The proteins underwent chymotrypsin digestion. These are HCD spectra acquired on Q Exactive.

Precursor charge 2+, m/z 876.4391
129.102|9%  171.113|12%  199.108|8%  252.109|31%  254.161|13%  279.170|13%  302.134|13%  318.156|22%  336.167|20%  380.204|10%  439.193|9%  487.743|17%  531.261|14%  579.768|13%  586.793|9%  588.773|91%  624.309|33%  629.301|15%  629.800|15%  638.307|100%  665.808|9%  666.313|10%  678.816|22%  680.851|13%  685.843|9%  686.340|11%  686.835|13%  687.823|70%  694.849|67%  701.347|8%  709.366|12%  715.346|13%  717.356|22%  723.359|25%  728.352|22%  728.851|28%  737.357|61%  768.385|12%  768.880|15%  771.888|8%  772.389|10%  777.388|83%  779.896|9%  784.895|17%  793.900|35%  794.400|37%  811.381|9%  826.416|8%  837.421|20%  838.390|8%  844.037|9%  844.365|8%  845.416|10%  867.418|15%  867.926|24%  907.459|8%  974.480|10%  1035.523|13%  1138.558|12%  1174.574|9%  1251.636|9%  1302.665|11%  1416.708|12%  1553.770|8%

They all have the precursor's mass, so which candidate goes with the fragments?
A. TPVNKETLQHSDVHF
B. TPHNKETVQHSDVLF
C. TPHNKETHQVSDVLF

B; TPHNKETVQHSDVLF.

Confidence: 0.99
Annotation: 171.11 (a2); 199.11 (b2); 252.11 (int. HN); 279.17 (y2); 302.13 (int. SDV); 318.16 (b3-H2O); 336.17 (b3); 380.20 (int. HNK); 439.19 (int. HSDV); 586.79 (b10^2); 678.82 (b12-H2O^2); 687.82 (b12^2); 717.36 (y6); 728.35 (b13-H2O^2); 728.85 (b13-NH3^2); 737.36 (b13^2); 768.39 (y13-H2O^2); 768.88 (y13-NH3^2); 777.39 (y13^2); 784.90 (b14-H2O^2); 793.90 (b14^2); 794.40 (b14^2 M+1); 845.42 (y7); 867.93 (precursor-NH3^2); 907.46 (b8); 1035.52 (b9); 1174.57 (y10); 1302.67 (y11); 1416.71 (y12); 1553.77 (y13)